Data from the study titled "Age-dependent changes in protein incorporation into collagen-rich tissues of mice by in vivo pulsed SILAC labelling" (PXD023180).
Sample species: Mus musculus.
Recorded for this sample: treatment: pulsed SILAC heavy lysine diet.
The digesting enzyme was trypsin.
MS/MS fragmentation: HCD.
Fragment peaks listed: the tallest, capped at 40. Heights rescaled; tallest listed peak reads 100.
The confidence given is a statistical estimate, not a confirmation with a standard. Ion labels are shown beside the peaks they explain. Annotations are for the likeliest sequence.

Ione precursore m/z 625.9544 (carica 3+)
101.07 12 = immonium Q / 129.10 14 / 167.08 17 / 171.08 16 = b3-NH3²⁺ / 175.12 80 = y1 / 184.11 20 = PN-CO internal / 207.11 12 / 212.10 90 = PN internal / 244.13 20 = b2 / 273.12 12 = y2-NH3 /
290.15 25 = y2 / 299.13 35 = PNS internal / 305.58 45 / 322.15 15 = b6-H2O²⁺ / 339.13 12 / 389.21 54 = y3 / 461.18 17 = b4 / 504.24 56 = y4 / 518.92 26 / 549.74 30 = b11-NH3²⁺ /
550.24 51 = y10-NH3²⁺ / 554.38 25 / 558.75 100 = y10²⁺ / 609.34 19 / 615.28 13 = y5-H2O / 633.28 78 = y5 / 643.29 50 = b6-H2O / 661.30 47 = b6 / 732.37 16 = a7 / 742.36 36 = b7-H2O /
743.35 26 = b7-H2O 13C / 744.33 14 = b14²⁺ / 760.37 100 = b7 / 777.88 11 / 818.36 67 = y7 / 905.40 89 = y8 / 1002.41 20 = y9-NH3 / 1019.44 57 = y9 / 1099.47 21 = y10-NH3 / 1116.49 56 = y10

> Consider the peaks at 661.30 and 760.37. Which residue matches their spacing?
The distance between the peaks is 99.07, which fits the residue mass of valine (V), 99.07.

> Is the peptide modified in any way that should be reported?
No, nothing to report.

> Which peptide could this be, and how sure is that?
KDNCVTVPNSGQEDVDR
Conf.: confident, 99%

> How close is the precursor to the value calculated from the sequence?
m/z (calc) = 625.9549; error = -0.8 ppm.

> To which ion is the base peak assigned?
You are looking at y10²⁺ at m/z 558.75, which corresponds to the last 10 residues (PNSGQEDVDR), charge 2+.

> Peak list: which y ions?
y1, y2, y3, y4, y5, y7, y8, y9 and y10.